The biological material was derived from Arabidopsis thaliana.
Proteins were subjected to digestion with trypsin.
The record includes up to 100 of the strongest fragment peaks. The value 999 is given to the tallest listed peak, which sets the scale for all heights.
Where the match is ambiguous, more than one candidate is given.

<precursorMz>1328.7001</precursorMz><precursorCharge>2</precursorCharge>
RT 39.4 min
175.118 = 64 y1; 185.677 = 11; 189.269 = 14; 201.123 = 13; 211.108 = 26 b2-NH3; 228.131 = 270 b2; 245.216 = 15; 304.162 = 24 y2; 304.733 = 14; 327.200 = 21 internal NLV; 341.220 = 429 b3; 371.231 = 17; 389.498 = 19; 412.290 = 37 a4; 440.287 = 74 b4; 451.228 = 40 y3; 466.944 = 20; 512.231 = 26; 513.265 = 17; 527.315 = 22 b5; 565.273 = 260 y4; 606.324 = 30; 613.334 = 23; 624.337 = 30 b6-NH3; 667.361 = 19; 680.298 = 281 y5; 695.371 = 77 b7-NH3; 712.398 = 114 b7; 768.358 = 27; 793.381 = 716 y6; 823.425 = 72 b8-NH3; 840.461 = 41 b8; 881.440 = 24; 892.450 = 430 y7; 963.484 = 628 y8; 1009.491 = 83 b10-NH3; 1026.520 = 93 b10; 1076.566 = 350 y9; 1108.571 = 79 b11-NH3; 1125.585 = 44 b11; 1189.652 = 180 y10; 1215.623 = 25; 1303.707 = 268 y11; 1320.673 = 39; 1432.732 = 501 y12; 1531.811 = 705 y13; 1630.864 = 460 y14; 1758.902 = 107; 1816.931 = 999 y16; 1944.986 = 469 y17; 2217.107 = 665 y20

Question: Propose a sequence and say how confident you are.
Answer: LNLVSNAQGEVVENLLAVLDNFER, probability 99%

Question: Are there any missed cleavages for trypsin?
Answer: None present.

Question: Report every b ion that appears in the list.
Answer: b2, b3, b4, b5, b7, b8, b10 and b11.